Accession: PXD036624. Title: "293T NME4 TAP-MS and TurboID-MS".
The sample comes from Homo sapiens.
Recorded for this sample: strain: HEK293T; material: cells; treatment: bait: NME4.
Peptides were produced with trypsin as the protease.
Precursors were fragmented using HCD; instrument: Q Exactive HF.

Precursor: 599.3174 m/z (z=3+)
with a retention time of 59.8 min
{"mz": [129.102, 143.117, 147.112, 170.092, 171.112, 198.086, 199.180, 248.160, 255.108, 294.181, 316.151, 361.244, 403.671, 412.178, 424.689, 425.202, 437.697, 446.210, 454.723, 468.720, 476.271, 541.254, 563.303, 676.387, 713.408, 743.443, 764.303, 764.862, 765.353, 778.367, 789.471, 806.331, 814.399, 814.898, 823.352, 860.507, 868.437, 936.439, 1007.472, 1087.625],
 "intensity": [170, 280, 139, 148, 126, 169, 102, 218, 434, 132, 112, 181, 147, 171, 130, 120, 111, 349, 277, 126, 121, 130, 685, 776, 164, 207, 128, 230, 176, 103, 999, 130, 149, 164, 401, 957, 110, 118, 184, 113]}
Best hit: [Delta:H(2)C(2)]-NGGLGHM[Oxidation]NIALLSDLTK
Confidence: medium
Competing matches: [Delta:H(2)C(2)]-NGGLGH[Oxidation]MNIALLSDLTK [very low]
The site of the modification is ambiguous.
Interpreted peaks (top candidate): 789.471 [y7], 860.507 [y8], 676.387 [y6], 563.303 [y5], 255.108 [b3], 823.352 [b8], 143.117 [internal GL-CO], 248.160 [y2], 1007.472 [b10], 361.244 [y3], 412.178 [b8(2+)], 129.102 [y1-H2O], 198.086 [b2], 170.092 [a2], 147.112 [y1], 806.331 [b8-NH3], 468.720 [b9(2+)], 171.112 [internal GL], 476.271 [y4], 936.439 [b9], 1087.625 [y10], 316.151 [internal LSD]